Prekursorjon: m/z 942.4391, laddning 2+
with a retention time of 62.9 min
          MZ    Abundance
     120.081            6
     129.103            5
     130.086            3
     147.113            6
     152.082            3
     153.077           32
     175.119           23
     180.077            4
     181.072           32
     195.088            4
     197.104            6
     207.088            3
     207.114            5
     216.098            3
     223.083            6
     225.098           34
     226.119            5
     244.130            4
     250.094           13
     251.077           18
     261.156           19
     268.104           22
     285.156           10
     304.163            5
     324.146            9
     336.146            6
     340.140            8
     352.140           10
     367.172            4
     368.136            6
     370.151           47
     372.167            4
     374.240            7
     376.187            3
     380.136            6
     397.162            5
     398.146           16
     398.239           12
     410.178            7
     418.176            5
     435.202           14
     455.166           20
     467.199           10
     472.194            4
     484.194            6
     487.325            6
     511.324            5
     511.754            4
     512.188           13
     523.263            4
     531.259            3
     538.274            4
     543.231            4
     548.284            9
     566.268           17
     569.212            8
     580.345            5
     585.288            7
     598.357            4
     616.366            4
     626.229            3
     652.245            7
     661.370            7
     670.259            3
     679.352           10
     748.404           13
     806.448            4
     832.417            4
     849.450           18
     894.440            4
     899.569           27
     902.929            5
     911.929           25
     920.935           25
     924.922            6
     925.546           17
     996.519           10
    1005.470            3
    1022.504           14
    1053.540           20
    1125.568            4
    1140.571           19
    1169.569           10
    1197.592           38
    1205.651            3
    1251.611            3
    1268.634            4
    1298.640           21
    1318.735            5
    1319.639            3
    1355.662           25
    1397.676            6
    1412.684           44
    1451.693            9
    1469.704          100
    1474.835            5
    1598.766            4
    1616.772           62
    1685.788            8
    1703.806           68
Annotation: 175.12 -> y1 +R, 304.16 -> y2 +E, 435.20 -> y3 +M, 548.28 -> y4 +L, 661.37 -> y5 +L, 748.40 -> y6 +S, 849.45 -> y7 +T, 996.52 -> y8 +F, 1053.54 -> y9 +G, 1140.57 -> y10 +S, 1197.59 -> y11 +G, 1298.64 -> y12 +T, 1355.66 -> y13 +G, 1412.68 -> y14 +G, 1469.70 -> y15 +G, 1616.77 -> y16 +F, 1703.81 -> y17 +S, 181.07 -> b1 +(+43.01)-H, 268.10 -> b2 +S, 472.19 -> b4 +FG, 418.18 -> y3-NH3, 531.26 -> y4-NH3, 832.42 -> y7-NH3, 1451.69 -> y15-H2O, 1598.77 -> y16-H2O, 1685.79 -> y17-H2O, 250.09 -> b2-H2O, 397.16 -> b3-H2O, 153.08 -> a1, 216.10 -> int. GGT, 120.08 -> imm(F)
Possible sequences:
1. (+43.01)-HSFGGGTGSGFTSLLMER (very high)
Molecular formula: C80H122N24O27S
Error: +0.2 ppm
Intensity explained: 52%
Backbone bonds with an ion: 17 of 17
Neutral mass: 1882.864 Da
Residues the ladder does not order: none

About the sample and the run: Sample from Homo sapiens. Recorded for this sample: clinical group: histologically normal; time: adult; material: CD4+ T cells; extract: basic reversed-phase peptide fractionation; method: basic reversed-phase fractionation, LTQ Orbitrap Elite; fraction: 15. The fragmentation method was HCD.